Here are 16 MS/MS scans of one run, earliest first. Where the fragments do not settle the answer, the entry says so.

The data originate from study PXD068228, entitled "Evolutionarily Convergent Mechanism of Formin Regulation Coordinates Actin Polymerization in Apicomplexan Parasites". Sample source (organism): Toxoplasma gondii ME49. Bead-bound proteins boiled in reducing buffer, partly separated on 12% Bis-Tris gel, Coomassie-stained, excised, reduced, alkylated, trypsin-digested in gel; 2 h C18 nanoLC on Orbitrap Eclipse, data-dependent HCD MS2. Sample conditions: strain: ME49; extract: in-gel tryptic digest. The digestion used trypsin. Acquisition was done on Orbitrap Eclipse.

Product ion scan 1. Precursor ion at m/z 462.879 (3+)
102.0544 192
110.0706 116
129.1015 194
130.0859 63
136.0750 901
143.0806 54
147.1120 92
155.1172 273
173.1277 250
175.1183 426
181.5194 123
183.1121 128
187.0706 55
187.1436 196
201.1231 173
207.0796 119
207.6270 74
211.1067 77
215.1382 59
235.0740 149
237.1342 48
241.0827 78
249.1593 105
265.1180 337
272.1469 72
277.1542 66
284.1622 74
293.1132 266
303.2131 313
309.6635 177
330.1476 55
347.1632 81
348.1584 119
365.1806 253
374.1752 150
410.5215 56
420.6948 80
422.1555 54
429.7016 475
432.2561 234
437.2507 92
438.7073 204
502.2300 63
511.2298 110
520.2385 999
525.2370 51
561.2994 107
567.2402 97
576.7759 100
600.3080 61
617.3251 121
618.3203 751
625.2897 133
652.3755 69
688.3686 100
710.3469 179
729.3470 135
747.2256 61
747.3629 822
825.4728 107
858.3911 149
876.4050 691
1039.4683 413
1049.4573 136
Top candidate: M[+15.9949]SIYEEGEEKR, probability 99%
Peak annotations:
102.0544  E immonium
136.0750  Y immonium
173.1277  internal SI-CO
175.1183  y1
183.1121  internal SI-H2O
187.0706  internal EG
201.1231  internal SI
207.0796  a2
207.6270  y3-H2O++
235.0740  b2
249.1593  internal IY-CO
265.1180  internal YE-CO
272.1469  y4-H2O++
277.1542  internal IY
284.1622  b3-CH4SO
293.1132  internal YE
303.2131  y2
309.6635  y5++
330.1476  b3-H2O
347.1632  y8+++
348.1584  b3
365.1806  y6-H2O++
422.1555  internal YEE
429.7016  y7-H2O++
432.2561  y3
438.7073  y7++
520.2385  y8++
561.2994  y4
576.7759  y9++
600.3080  y5-H2O
618.3203  y5
729.3470  y6-H2O
747.3629  y6
858.3911  y7-H2O
876.4050  y7
1039.4683  y8

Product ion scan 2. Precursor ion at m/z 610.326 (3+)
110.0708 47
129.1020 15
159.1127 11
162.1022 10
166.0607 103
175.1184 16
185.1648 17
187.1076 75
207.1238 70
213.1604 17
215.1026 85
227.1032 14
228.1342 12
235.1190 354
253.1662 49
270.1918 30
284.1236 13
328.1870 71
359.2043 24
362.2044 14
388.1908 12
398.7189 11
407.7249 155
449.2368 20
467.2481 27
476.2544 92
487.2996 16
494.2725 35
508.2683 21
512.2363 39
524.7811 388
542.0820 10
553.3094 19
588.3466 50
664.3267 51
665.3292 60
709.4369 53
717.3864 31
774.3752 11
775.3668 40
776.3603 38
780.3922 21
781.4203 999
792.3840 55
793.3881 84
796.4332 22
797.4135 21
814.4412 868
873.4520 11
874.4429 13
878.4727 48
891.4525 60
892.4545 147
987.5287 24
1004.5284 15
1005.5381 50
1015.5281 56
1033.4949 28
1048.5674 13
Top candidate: LRPGEIDPHPETKPSR, probability 99%
Peak annotations:
110.0708  H immonium
175.1184  y1
207.1238  internal PH-CO
227.1032  internal PE
235.1190  internal PH
253.1662  b2-NH3
270.1918  b2
284.1236  internal PGE
359.2043  y3
398.7189  y7-H2O++
407.7249  y7++
467.2481  y8-H2O++
476.2544  y8++
487.2996  y4
508.2683  b9++
512.2363  internal PGEID
524.7811  y9++
553.3094  b5
588.3466  y5
717.3864  y6
780.3922  y14++
781.4203  b7
796.4332  y7-H2O
797.4135  y7-NH3
814.4412  y7
878.4727  b8
1015.5281  b9
Apparently also in the isolation window: DVIVQSQSGTGK (2+, m/z 609.82): b2 215.1026, b3 328.1870, y4 362.2044, y5 449.2368, y7 664.3267, y8 792.3840, y9 891.4525

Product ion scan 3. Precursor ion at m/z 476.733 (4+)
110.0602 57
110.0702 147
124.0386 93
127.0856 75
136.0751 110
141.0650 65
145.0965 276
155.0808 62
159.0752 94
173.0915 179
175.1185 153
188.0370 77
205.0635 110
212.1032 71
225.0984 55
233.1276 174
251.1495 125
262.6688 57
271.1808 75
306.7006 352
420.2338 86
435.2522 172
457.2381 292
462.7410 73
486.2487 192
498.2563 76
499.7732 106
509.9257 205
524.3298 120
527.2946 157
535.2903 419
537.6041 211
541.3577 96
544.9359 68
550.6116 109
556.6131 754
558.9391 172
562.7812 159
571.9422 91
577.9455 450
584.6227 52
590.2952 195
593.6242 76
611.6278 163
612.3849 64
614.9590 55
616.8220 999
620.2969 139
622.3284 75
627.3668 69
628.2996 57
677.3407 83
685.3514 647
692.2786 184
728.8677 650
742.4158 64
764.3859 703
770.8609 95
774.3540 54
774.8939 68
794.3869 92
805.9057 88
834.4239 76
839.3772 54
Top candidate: ATGM[+15.9949]ASHYAEQEAPLRR, probability 99%
Peak annotations:
110.0702  H immonium
136.0751  Y immonium
141.0650  internal TG-H2O
145.0965  a2
155.0808  b2-H2O
159.0752  internal TG
173.0915  b2
175.1185  y1
205.0635  internal GM[+15.9949]
212.1032  b3-H2O
225.0984  internal SH
262.6688  y4-NH3++
271.1808  y4++
306.7006  y5++
435.2522  y7++
457.2381  y11+++
486.2487  y12+++
499.7732  y8++
509.9257  y13+++
524.3298  y4-NH3
535.2903  y9++
541.3577  y4
558.9391  y14+++
577.9455  y15+++
611.6278  y16+++
616.8220  y10++
685.3514  y11++
728.8677  y12++
764.3859  y13++

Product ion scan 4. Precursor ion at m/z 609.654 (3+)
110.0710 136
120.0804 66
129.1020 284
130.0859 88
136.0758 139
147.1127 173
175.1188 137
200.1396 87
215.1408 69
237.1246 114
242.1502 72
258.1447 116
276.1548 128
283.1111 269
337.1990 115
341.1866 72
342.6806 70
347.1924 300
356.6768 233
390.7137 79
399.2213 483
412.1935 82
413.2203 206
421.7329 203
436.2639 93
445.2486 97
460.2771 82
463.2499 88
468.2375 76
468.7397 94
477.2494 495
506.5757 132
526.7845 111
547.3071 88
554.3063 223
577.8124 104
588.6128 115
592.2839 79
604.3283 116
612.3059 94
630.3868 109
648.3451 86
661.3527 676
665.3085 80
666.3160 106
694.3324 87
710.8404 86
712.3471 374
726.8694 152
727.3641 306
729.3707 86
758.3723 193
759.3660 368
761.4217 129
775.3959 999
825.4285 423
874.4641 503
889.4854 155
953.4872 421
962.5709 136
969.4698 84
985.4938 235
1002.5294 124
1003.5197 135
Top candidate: KAHVM[+15.9949]EIQVNGGSIAEK, probability 99%
Peak annotations:
110.0710  H immonium
129.1020  y1-H2O
130.0859  y1-NH3
147.1127  y1
200.1396  b2
242.1502  internal IQ
258.1447  y2-H2O
276.1548  y2
337.1990  b3
347.1924  y3
356.6768  b6++
413.2203  b7++
436.2639  b4
460.2771  y4
468.2375  b8-H2O++
468.7397  b8-NH3++
477.2494  b8++
526.7845  b9++
547.3071  y5
604.3283  y6
612.3059  b11++
648.3451  b6-CH4SO
661.3527  y7
694.3324  b6-H2O
712.3471  b6
758.3723  y8-NH3
775.3959  y8
825.4285  b7
874.4641  y9
889.4854  b8-CH4SO
953.4872  b8
985.4938  y10-NH3
1002.5294  y10

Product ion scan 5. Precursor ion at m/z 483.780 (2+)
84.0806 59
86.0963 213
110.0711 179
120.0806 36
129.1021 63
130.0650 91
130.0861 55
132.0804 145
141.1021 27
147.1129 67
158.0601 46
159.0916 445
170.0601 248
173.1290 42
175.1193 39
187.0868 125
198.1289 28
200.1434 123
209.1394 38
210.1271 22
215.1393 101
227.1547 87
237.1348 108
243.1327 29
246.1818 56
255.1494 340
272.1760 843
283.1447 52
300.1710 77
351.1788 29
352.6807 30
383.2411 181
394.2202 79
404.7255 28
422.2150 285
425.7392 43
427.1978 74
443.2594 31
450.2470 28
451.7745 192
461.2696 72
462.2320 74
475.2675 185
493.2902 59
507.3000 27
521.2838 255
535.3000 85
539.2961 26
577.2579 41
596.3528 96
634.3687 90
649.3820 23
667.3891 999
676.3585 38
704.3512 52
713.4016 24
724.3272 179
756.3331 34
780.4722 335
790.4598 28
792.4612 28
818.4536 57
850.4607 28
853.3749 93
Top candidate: WIANVHVK, probability 99%
Peak annotations:
84.0806  K-NH3 immonium
86.0963  L/I immonium
110.0711  H immonium
129.1021  y1-H2O
130.0861  y1-NH3
147.1129  y1
159.0916  W immonium
209.1394  internal VH-CO
237.1348  internal VH
246.1818  y2
272.1760  a2
300.1710  b2
351.1788  internal NVH
352.6807  b6-NH3++
383.2411  y3
422.2150  internal ANVH
450.2470  internal NVHV
475.2675  precursor-NH3++
596.3528  y5
667.3891  y6
704.3512  b6-NH3
780.4722  y7
Apparently also in the isolation window: LEFDEGTR (2+, m/z 483.73): y1 175.1193, b2 243.1327, y4 462.2320, y5 577.2579, y6 724.3272, y7 853.3749

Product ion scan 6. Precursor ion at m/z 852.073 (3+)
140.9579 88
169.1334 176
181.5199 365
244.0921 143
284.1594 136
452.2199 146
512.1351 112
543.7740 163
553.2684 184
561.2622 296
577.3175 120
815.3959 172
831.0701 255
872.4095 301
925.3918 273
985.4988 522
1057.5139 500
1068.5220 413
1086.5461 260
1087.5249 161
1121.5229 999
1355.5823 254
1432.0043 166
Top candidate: KGAESVNEGLTISM[+15.9949]PVNEETGM[+15.9949]TK, probability 90%
Peak annotations:
244.0921  internal NE
452.2199  y4
543.7740  b11++
553.2684  y5
561.2622  y10++
815.3959  b8
872.4095  b9
925.3918  y8
985.4988  b10
1057.5139  y10-CH4SO
1068.5220  b11-H2O
1086.5461  b11
1121.5229  y10
1355.5823  y12

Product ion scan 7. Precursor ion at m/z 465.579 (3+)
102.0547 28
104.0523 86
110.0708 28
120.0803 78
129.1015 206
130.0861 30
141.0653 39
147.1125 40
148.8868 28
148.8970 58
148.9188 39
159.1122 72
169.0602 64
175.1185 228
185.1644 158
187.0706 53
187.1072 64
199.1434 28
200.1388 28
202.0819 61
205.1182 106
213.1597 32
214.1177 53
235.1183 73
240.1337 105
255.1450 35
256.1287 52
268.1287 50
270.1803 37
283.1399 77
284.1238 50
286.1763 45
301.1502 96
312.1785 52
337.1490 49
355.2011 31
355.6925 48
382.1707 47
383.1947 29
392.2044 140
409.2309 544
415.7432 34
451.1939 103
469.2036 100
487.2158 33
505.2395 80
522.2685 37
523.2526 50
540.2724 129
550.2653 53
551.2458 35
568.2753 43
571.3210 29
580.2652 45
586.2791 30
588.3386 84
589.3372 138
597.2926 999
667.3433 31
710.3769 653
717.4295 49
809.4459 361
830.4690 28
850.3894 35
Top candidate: EGVNSVVIGMPHR, probability 99%
Peak annotations:
102.0547  a1
104.0523  M immonium
110.0708  H immonium
159.1122  internal SV-CO
169.0602  b2-H2O
175.1185  y1
185.1644  internal VI-CO
187.0706  b2
187.1072  internal SV
199.1434  internal VV
202.0819  internal NS
205.1182  y3++
213.1597  internal VI
214.1177  internal VN
235.1183  internal PH
268.1287  b3-H2O
270.1803  internal VIG
283.1399  internal VNS-H2O
286.1763  internal SVV
301.1502  internal VNS
312.1785  y2
355.6925  y6++
382.1707  b4-H2O
392.2044  y3-NH3
409.2309  y3
469.2036  b5-H2O
487.2158  b5
540.2724  y4
568.2753  b6-H2O
580.2652  y5-NH3
586.2791  b6
597.2926  y5
667.3433  b7-H2O
710.3769  y6
809.4459  y7

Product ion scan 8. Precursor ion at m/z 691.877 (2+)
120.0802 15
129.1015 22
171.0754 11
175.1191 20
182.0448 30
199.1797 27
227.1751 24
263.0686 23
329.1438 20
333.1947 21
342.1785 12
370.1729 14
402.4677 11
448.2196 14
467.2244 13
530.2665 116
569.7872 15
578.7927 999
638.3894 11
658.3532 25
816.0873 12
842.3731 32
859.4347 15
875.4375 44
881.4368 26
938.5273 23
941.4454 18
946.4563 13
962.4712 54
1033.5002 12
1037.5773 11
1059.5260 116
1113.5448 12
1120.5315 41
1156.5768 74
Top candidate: LIPPSGQPSLSMR, probability 90%
Peak annotations:
175.1191  y1
199.1797  a2
227.1751  b2
370.1729  internal PSGQ
467.2244  internal PPSGQ
530.2665  y10++
569.7872  y11-H2O++
578.7927  y11++
875.4375  y8
962.4712  y9
1059.5260  y10
1156.5768  y11
Apparently also in the isolation window: DM[+15.9949]SSSSNPLDWK (2+, m/z 691.80): b2 263.0686, y2 333.1947, y3 448.2196, y5 658.3532, y7 859.4347, y8 946.4563, y9 1033.5002, y10 1120.5315

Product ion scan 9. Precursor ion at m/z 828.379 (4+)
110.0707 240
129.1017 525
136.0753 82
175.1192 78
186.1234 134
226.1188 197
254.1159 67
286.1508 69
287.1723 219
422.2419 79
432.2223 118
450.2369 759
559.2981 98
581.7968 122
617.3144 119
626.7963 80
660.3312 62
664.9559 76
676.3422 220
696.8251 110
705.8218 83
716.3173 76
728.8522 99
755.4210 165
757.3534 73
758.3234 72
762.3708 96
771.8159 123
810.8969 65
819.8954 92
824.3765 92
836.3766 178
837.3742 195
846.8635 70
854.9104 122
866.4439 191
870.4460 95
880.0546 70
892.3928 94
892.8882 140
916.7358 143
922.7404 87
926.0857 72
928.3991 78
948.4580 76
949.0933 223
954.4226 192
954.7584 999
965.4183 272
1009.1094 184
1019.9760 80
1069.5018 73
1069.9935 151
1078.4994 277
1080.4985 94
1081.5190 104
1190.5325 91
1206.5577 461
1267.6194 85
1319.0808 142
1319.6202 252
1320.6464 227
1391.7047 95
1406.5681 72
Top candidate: TGKYPQGGSC[+57.0215]HTC[+57.0215]GSIYHLQIEC[+57.0215]PEFQR, probability 90%
Peak annotations:
110.0707  H immonium
136.0753  Y immonium
175.1192  y1
286.1508  y2-NH3
287.1723  b3
422.2419  a4
432.2223  b4-H2O
450.2369  b4
660.3312  y10++
676.3422  y5
728.8522  y11++
836.3766  y6
837.3742  b16-H2O++
954.4226  b25+++
965.4183  y7
1069.5018  y17++
1078.4994  y8
1206.5577  y9

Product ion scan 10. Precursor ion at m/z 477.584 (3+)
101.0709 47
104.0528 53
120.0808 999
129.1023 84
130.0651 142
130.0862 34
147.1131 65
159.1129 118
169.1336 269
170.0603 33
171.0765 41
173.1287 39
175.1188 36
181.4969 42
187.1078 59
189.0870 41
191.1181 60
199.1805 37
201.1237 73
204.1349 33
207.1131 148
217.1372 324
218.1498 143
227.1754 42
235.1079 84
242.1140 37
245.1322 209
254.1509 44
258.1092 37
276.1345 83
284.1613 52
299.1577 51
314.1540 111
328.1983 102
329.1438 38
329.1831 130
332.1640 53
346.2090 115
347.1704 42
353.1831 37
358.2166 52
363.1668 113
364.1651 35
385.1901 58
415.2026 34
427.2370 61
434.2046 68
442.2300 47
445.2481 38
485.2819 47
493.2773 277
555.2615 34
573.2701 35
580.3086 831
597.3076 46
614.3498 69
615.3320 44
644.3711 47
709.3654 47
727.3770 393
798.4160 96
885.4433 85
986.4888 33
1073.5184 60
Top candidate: LMLSTSAFSFQAK, probability 99%
Peak annotations:
101.0709  Q immonium
104.0528  M immonium
120.0808  F immonium
129.1023  y1-H2O
130.0862  y1-NH3
147.1131  y1
171.0765  internal ST-H2O
189.0870  internal ST
201.1237  y2-NH3
207.1131  internal FS-CO
217.1372  a2
218.1498  y2
235.1079  internal FS
245.1322  b2
276.1345  internal FQ
314.1540  internal MLS-H2O
328.1983  y3-H2O
329.1831  y3-NH3
332.1640  internal MLS
346.2090  y3
347.1704  internal FQA
358.2166  b3
363.1668  internal SFQ
427.2370  b4-H2O
434.2046  internal SFQA
445.2481  b4
493.2773  y4
580.3086  y5
709.3654  y6-H2O
727.3770  y6
798.4160  y7
885.4433  y8
986.4888  y9
1073.5184  y10

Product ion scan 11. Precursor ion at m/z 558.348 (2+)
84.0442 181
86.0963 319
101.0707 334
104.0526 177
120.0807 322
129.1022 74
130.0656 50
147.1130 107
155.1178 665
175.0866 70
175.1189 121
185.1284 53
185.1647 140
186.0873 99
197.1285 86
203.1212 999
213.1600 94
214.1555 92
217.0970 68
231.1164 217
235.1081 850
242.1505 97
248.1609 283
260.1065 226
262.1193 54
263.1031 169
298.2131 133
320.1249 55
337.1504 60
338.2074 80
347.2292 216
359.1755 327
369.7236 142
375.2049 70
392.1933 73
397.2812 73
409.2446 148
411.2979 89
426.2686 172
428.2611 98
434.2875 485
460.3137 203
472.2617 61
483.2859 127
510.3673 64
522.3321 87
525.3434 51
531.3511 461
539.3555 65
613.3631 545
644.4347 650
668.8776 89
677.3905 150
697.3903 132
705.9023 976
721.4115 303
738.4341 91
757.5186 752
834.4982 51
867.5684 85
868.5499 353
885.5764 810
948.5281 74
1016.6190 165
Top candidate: VMQLIALVTK, probability 99%
Peak annotations:
84.0442  Q-NH3 immonium
86.0963  L/I immonium
101.0707  Q immonium
104.0526  M immonium
129.1022  y1-H2O
147.1130  y1
185.1284  internal IA
185.1647  internal LV-CO
203.1212  a2
213.1600  internal LV
214.1555  internal QL-CO
231.1164  b2
242.1505  internal QL
248.1609  y2
260.1065  internal MQ
298.2131  internal LIA
347.2292  y3
359.1755  b3
397.2812  internal IALV
411.2979  internal LIAL
426.2686  internal QLIA
434.2875  y8-H2O++
460.3137  y4
472.2617  b4
531.3511  y5
644.4347  y6
757.5186  y7
867.5684  y8-H2O
868.5499  y8-NH3
885.5764  y8
1016.6190  y9

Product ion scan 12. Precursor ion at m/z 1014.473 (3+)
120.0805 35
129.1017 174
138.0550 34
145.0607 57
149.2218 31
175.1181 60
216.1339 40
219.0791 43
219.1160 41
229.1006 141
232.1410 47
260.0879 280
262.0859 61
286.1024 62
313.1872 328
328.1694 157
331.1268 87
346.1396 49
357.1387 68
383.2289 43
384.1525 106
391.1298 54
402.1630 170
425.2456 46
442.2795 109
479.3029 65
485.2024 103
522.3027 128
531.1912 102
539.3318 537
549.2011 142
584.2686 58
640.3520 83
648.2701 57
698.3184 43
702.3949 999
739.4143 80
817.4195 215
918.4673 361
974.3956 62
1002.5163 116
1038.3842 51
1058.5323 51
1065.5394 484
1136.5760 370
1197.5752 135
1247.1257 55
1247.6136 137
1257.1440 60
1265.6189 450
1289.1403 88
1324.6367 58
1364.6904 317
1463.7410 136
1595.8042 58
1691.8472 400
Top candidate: SGDAAM[+15.9949]VNM[+15.9949]EPSKPMVVEAFTDYPPLGR, probability 99%
Peak annotations:
120.0805  F immonium
145.0607  b2
175.1181  y1
216.1339  internal SK
219.0791  internal AM[+15.9949]
229.1006  internal PM
232.1410  y2
260.0879  b3
262.0859  internal NM[+15.9949]
313.1872  internal PSK
328.1694  internal PMV
331.1268  b4
384.1525  b5-H2O
391.1298  internal NM[+15.9949]E
402.1630  b5
425.2456  y4-NH3
442.2795  y4
485.2024  b6-CH4SO
522.3027  y5-NH3
531.1912  b6-H2O
539.3318  y5
549.2011  b6
584.2686  b7-CH4SO
640.3520  internal PSKPMV
648.2701  b7
702.3949  y6
817.4195  y7
918.4673  y8
974.3956  b10-CH4SO
1002.5163  y18++
1038.3842  b10
1058.5323  y19-NH3++
1065.5394  y9
1136.5760  y10
1197.5752  y21++
1247.1257  y22++
1247.6136  y11-H2O
1265.6189  y11
1364.6904  y12
1463.7410  y13
1691.8472  y15

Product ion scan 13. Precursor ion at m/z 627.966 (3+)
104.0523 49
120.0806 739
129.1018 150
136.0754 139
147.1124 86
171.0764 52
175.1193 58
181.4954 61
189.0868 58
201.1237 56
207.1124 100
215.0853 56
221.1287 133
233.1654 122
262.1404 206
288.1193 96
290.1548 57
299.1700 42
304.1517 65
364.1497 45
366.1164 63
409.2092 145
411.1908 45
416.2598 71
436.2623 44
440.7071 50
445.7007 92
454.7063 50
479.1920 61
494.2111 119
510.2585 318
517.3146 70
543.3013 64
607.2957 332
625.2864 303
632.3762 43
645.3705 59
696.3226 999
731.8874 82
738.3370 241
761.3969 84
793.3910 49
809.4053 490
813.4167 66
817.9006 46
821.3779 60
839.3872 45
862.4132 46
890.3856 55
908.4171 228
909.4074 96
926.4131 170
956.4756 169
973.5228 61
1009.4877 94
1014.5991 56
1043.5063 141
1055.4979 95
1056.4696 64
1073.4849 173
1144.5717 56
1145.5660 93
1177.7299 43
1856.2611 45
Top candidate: KSMM[+15.9949]IMTSFIADTFDK, probability 50%; or KSM[+15.9949]MIMTSFIADTFDK, probability 45%
Peak annotations (top candidate):
104.0523  M immonium
120.0806  F immonium
129.1018  y1-H2O
147.1124  y1
171.0764  internal TS-H2O
189.0868  internal TS
262.1404  y2
288.1193  internal ADT
304.1517  b5++
364.1497  internal DTF
366.1164  internal SMM[+15.9949]
409.2092  y3
411.1908  b7-H2O++
454.7063  b8-H2O++
494.2111  b4
510.2585  y4
543.3013  b5-CH4SO
607.2957  b5
625.2864  y5
696.3226  y6
738.3370  b6
809.4053  y7
821.3779  b7-H2O
839.3872  b7
862.4132  b8-CH4SO
926.4131  b8
956.4756  y8
1009.4877  b9-CH4SO
1043.5063  y9
1073.4849  b9

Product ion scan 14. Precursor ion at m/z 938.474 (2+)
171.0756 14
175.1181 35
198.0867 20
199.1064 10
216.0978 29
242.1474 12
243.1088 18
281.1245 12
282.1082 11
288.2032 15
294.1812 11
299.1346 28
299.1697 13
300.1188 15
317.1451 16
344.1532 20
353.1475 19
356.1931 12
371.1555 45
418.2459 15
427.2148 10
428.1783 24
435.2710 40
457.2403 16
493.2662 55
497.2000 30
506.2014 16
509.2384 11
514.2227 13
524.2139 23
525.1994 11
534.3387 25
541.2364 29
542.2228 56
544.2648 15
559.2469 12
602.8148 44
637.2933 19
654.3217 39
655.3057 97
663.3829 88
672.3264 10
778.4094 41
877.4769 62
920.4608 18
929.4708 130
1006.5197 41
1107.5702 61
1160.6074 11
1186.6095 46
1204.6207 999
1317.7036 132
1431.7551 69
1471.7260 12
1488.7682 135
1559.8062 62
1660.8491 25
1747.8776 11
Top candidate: QSTAGNLPTEVDEVFLR, probability 99%
Peak annotations:
175.1181  y1
198.0867  b2-H2O
199.1064  internal PT
216.0978  b2
243.1088  internal AGN
288.2032  y2
299.1346  b3-H2O
300.1188  b3-NH3
317.1451  b3
344.1532  internal TAGN
356.1931  internal AGNL
371.1555  b4-NH3
418.2459  y3-NH3
428.1783  b5-NH3
435.2710  y3
534.3387  y4
541.2364  b6-H2O
542.2228  b6-NH3
559.2469  b6
602.8148  y10++
654.3217  b7-H2O
655.3057  b7-NH3
663.3829  y5
672.3264  b7
778.4094  y6
877.4769  y7
929.4708  precursor-H2O++
1006.5197  y8
1107.5702  y9
1186.6095  y10-H2O
1204.6207  y10
1317.7036  y11
1431.7551  y12
1488.7682  y13
1559.8062  y14
1660.8491  y15
1747.8776  y16

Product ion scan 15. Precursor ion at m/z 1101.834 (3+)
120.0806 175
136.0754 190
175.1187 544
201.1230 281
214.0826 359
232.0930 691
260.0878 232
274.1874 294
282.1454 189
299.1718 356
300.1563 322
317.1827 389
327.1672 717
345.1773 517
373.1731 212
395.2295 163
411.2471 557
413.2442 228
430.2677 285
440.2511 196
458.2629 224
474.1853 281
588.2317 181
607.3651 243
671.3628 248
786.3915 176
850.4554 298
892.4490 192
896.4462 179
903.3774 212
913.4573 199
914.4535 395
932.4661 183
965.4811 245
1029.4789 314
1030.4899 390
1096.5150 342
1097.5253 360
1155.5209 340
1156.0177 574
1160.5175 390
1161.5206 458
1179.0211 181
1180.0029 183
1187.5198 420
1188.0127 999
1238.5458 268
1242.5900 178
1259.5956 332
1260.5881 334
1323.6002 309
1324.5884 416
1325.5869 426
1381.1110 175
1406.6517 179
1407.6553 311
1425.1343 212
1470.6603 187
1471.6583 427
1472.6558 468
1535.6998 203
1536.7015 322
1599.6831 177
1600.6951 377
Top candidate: SGSLLSGDLTPSSSDNSVEFYMDQDM[+15.9949]IHVR, probability 90%
Peak annotations:
120.0806  F immonium
136.0754  Y immonium
175.1187  y1
214.0826  b3-H2O
232.0930  b3
260.0878  internal SGD
274.1874  y2
317.1827  a4
327.1672  b4-H2O
345.1773  b4
373.1731  internal LSGD
411.2471  y3
430.2677  a5
440.2511  b5-H2O
458.2629  b5
474.1853  internal PSSSD
607.3651  y5-CH4SO
671.3628  y5
786.3915  y6
850.4554  y7-CH4SO
896.4462  y7-H2O
913.4573  b10-H2O
914.4535  y7
965.4811  y8-CH4SO
1029.4789  y8
1030.4899  y8 iso1
1096.5150  y9-CH4SO
1097.5253  y9-CH4SO iso1
1160.5175  y9
1161.5206  y9 iso1
1406.6517  y11-CH4SO
1470.6603  y11
1471.6583  y26-NH3++
1535.6998  y12-CH4SO
1536.7015  y27++
1599.6831  y12

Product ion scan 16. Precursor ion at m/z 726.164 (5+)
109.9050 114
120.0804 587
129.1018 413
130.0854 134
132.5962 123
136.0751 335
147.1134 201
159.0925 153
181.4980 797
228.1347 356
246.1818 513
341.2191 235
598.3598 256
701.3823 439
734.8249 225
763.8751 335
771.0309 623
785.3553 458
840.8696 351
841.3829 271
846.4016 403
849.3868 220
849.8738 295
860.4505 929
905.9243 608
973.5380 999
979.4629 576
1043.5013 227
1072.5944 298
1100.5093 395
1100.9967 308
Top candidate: IKQLDDFLVQVQNQFLQTC[+57.0215]HYSGYPDKDVK, probability 90%
Peak annotations:
120.0804  F immonium
129.1018  y1-H2O
130.0854  y1-NH3
136.0751  Y immonium
147.1134  y1
228.1347  internal VQ
246.1818  y2
341.2191  internal LVQ
598.3598  b5
701.3823  y6
734.8249  y12++
785.3553  y13++
840.8696  y14-NH3++
849.3868  y14++
860.4505  b7
905.9243  y15++
973.5380  b8
979.4629  y16++
1043.5013  y17++
1072.5944  b9
1100.5093  y18++